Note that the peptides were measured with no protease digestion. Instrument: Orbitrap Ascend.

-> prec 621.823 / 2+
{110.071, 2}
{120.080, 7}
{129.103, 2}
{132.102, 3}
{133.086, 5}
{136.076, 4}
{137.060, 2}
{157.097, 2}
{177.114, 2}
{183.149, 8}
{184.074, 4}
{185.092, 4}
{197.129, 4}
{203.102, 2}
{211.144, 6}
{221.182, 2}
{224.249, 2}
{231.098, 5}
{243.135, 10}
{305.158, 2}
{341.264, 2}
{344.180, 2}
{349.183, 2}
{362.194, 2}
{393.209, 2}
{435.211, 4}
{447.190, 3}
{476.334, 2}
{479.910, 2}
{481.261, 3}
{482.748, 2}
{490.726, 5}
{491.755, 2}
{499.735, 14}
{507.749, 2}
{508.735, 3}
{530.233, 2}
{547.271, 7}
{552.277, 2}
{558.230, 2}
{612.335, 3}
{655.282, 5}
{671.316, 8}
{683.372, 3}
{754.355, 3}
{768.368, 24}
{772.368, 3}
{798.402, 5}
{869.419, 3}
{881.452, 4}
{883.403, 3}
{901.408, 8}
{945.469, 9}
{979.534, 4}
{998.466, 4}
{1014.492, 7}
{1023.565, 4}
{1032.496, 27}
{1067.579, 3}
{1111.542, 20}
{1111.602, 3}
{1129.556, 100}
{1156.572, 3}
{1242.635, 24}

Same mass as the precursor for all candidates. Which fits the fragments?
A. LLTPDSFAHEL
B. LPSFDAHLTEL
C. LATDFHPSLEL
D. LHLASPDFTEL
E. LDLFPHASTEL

Choose B, LPSFDAHLTEL.

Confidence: high, 99%
Peak annotations: {"y1+": 132.102, "y3+": 362.194, "y5+": 612.335, "y6+": 683.372, "y7+": 798.402, "y8+": 945.469, "y9+": 1032.496, "y10+": 1129.556, "b2+": 211.144, "b7+": 768.368, "b8+": 881.452, "b9++": 491.755, "b10+": 1111.542, "y2-H2O+": 243.135, "y3-H2O+": 344.180, "y9-H2O+": 1014.492, "y9-H2O++": 507.749, "b9-H2O++": 482.748, "b10-H2O++": 547.271, "a2+": 183.149, "precursor+": 1242.635, "internal-PS-CO": 157.097, "internal-PS": 185.092, "internal-TE-CO": 203.102, "internal-TE": 231.098, "internal-PSFD": 447.190, "internal-PSFDAH": 655.282, "immonium H": 110.071, "immonium F": 120.080}